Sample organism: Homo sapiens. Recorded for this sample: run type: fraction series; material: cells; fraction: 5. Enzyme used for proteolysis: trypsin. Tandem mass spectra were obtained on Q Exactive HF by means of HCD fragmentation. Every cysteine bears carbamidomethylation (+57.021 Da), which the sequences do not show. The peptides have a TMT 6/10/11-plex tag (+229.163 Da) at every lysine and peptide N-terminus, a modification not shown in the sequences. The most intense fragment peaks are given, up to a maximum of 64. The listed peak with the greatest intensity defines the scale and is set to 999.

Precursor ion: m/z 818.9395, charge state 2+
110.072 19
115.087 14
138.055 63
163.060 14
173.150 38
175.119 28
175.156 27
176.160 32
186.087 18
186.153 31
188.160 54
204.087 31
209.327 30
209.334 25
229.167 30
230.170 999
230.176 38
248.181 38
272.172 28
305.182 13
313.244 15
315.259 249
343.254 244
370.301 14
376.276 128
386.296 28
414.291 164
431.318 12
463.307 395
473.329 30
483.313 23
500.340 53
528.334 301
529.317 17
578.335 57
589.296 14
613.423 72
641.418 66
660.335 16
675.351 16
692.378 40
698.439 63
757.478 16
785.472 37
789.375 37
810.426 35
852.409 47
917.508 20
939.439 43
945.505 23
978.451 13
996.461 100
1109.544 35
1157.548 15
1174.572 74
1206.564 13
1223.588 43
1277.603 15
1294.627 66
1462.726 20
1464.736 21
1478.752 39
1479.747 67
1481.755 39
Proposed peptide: IANLGSCNDSK
How sure: 99%
Other possibilities: nothing close
Modified residues: only the fixed ones
Formula: C62[13C]8H119N17[15N]2O23S
Error: -0.7 ppm
Backbone bonds with an ion: 10 of 10
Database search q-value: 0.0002
Organism: Homo sapiens
Assignments: tag ion = 230.170, y2 = 463.307, b3 = 528.334, a1 = 315.259, b1 = 343.254, b2 = 414.291, y1 = 376.276, y7 = 996.461, b9 = 1174.572, a4 = 613.423, b4 = 641.418, y10 = 1294.627, b5 = 698.439, y3 = 578.335, a3 = 500.340, y5 = 852.409, y6 = 939.439, y9 = 1223.588, y4 = 692.378, b6 = 785.472, y8 = 1109.544, parent-NH3++ = 810.426, a2 = 386.296, b7 = 945.505, a7 = 917.508, int(AN) = 186.087, y4-NH3 = 675.351, a6 = 757.478, y10-NH3 = 1277.603, b9-NH3 = 1157.548, y9-NH3 = 1206.564, y7-H2O = 978.451